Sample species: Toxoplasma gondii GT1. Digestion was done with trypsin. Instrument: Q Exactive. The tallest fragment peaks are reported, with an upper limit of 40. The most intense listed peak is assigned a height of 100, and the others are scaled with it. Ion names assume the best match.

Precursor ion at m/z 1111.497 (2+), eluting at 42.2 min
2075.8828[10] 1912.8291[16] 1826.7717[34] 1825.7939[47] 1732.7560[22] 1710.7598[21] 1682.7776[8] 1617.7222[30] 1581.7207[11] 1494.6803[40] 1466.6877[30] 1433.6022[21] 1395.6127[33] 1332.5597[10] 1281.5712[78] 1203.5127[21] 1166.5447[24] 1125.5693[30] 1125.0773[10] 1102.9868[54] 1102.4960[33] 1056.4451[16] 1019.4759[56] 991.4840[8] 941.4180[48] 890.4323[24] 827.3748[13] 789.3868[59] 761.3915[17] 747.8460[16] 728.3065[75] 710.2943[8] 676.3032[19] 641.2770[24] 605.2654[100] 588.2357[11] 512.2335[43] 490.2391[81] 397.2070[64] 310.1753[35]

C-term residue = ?
Lysine, symbol K.

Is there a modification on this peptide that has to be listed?
No, none to report.

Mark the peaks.
310.1753  y2 +YK
397.2070  y3 +S
512.2335  y4 +D
641.2770  y5 +E
728.3065  y6 +S
827.3748  y7 +V
941.4180  y8 +N
1056.4451  y9 +D
1203.5127  y10 +F
1332.5597  y11 +E
1433.6022  y12 +T
1617.7222  y14 +AI
1732.7560  y15 +D
490.2391  b4
605.2654  b5 +D
676.3032  b6 +A
789.3868  b7 +I
890.4323  b8 +T
1019.4759  b9 +E
1166.5447  b10 +F
1281.5712  b11 +D
1395.6127  b12 +N
1494.6803  b13 +V
747.8460  b13++
1581.7207  b14 +S
1710.7598  b15 +E
1825.7939  b16 +D
1912.8291  b17 +S
2075.8828  b18 +Y
710.2943  y6-H2O
588.2357  b5-NH3
761.3915  a7
991.4840  a9
1466.6877  a13
1102.4960  prec-H2O++
1102.9868  prec-NH3++

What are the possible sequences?
RAFDDAITEFDNVSEDSYK - 99%

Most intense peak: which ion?
Peak m/z 605.2654 -> b5: the first 5 residues (RAFDD), charge 1+.

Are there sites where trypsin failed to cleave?
The number of missed sites is 1: after R1.

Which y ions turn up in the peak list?
y2, y3, y4, y5, y6, y7, y8, y9, y10, y11, y12, y14 and y15.

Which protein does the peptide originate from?
14-3-3 protein (TGGT1_263090, A0A125YLJ3), residues 266 to 284.